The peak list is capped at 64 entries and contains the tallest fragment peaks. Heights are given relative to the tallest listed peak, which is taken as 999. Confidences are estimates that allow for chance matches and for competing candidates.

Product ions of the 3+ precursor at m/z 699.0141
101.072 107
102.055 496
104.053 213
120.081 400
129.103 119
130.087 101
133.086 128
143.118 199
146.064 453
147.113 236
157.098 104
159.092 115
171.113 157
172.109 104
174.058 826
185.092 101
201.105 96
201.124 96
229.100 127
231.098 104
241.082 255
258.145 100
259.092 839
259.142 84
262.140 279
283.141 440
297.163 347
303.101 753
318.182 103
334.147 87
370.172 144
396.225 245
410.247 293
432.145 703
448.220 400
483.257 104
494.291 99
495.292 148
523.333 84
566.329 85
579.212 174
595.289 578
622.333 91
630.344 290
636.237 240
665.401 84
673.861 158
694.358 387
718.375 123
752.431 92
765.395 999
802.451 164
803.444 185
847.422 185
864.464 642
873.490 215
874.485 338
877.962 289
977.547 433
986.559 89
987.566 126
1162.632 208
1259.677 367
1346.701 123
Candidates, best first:
1. (ac)-MEEFGISPGQLVAVFWDK | 0.99
Modified residues: acetylation on the N-terminus; Molecular formula: C98H143N21O28S; Monoisotopic mass: 2094.0132 Da; Precursor error: +3.5 ppm; From protein: Anamorsin (Ciapin1, Q8WTY4); Stretches of unproven order: G9-Q10
Peak assignments:
101.072 107 Imm-Q
102.055 496 Imm-E
104.053 213 Imm-M
120.081 400 Imm-F
129.103 119 y1-H2O
130.087 101 y1-NH3
133.086 128 n/a
143.118 199 internal GI-CO
146.064 453 a1
147.113 236 y1
157.098 104 internal SP-CO
159.092 115 Imm-W
171.113 157 internal GI
172.109 104 n/a
174.058 826 b1
185.092 101 internal SP
201.105 96 n/a
201.124 96 internal IS
229.100 127 n/a
231.098 104 internal EE-CO
241.082 255 internal EE-H2O
258.145 100 internal GIS
259.092 839 internal EE
259.142 84 n/a
262.140 279 y2
283.141 440 internal PGQ
297.163 347 n/a
303.101 753 b2
318.182 103 internal FGI
334.147 87 n/a
370.172 144 internal SPGQ
396.225 245 internal PGQL
410.247 293 n/a
432.145 703 b3
448.220 400 y3
483.257 104 n/a
494.291 99 n/a
495.292 148 internal PGQLV
523.333 84 n/a
566.329 85 internal PGQLVA
579.212 174 b4
595.289 578 y4
622.333 91 n/a
630.344 290 y11++
636.237 240 b5
665.401 84 n/a
673.861 158 y12++
694.358 387 y5
718.375 123 n/a
752.431 92 n/a
765.395 999 y6
802.451 164 n/a
803.444 185 n/a
847.422 185 n/a
864.464 642 y7
873.490 215 n/a
874.485 338 n/a
877.962 289 n/a
977.547 433 y8
986.559 89 n/a
987.566 126 n/a
1162.632 208 y10
1259.677 367 y11
1346.701 123 y12

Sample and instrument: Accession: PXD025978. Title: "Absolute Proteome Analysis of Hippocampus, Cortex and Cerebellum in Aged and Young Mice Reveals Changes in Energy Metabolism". Sampled organism(s): Mus musculus. Sample conditions: strain: C57BL/10J; extract: SDS lysate, MED FASP LysC and trypsin digest. The proteins underwent trypsin digestion. Note that the data were acquired on Q Exactive HF with HCD fragmentation.